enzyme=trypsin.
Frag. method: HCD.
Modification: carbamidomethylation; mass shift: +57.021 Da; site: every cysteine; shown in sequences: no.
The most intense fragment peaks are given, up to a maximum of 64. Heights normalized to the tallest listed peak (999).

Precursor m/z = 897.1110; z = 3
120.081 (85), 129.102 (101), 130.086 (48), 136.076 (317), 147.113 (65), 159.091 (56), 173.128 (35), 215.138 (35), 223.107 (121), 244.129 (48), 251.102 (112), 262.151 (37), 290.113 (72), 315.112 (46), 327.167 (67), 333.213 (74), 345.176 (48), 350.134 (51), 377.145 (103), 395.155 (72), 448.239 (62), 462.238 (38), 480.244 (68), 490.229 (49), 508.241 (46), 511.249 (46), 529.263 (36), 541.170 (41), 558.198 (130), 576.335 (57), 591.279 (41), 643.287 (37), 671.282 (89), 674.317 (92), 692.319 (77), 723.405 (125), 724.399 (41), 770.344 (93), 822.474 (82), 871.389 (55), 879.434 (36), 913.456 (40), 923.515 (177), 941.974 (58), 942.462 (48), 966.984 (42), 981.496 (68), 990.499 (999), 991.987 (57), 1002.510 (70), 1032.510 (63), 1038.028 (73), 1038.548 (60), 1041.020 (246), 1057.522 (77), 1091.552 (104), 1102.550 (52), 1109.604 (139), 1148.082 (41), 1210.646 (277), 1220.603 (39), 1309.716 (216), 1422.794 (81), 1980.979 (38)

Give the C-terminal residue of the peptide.
Lysine, symbol K.

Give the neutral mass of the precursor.
2688.311 Da, i.e. (m/z − 1.00728) × 3.

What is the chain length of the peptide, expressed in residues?
24 residues.

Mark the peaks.
y1	147.11
y3	333.21
y4	448.24
y5	576.34
y6	723.41
y7	822.47
y8	923.52
y9	1109.60
y10	1210.65
y11	1309.72
y12	1422.79
y15 2+	913.46
y16 2+	941.97
y17 2+	990.50
y18 2+	1041.02
y19 2+	1091.55
y20 2+	1148.08
b2	251.10
b4	395.16
b5	508.24
y1-H2O	129.10
y1-NH3	130.09
y17-H2O 2+	981.50
y18-NH3 2+	1032.51
b3-H2O	290.11
b4-H2O	377.15
b5-H2O	490.23
b6-H2O	591.28
b7-H2O	692.32
a2	223.11
a5	480.24
int. LT	215.14
int. KD	244.13
int. PGC	315.11
int. SGSL	345.18
int. PGCNE	558.20
int. PGCNEI	671.28
imm. F	120.08
imm. Y	136.08
imm. W	159.09

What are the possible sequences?
YSGSLTTPGCNEIVTWTVFKDSVK - confident

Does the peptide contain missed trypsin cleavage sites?
1 missed: after K20.

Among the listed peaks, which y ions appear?
y1, y3, y4, y5, y6, y7, y8, y9, y10, y11, y12, y15, y16, y17, y18, y19 and y20.

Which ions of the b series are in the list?
b2, b4 and b5.